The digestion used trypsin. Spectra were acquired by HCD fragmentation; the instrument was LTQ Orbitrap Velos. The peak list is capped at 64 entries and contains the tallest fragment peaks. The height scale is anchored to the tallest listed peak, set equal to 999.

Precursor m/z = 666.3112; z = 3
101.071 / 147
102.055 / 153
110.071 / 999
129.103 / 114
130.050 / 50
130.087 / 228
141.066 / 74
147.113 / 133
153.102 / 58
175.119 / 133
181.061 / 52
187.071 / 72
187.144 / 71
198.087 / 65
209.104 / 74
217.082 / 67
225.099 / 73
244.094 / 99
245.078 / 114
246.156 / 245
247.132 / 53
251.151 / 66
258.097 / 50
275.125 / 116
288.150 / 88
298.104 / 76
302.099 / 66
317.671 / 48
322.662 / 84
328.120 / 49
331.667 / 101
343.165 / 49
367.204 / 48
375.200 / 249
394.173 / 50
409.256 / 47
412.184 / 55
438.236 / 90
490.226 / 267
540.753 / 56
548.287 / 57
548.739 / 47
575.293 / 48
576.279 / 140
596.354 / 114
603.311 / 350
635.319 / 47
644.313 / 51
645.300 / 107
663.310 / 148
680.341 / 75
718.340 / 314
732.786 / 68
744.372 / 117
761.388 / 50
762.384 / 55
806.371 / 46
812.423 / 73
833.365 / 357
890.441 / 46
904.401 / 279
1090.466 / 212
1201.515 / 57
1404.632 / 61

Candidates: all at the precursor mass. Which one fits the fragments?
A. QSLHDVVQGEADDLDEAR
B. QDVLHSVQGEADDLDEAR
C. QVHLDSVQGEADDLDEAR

Candidate B: QDVLHSVQGEADDLDEAR.

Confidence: 0.99
Ion assignments:
y1 175.119
y2 246.156
y3 375.200
y4 490.226
y5 603.311
y6 718.340
y7 833.365
y8 904.401
y10 1090.466
y13 1404.632
b2 244.094
b3 343.165
b6 680.341
b4-H2O 438.236
b5-H2O 575.293
b5-NH3 576.279
b5-H2O^2 288.150
b6-NH3 663.310
b6-H2O^2 331.667
b7-H2O 761.388
b7-NH3 762.384
b8-NH3 890.441
a1 101.071
GE internal 187.071
DE-CO internal 217.082
HS internal 225.099
DE internal 245.078
LH internal 251.151
ADD internal 302.099
Imm-E 102.055
Imm-H 110.071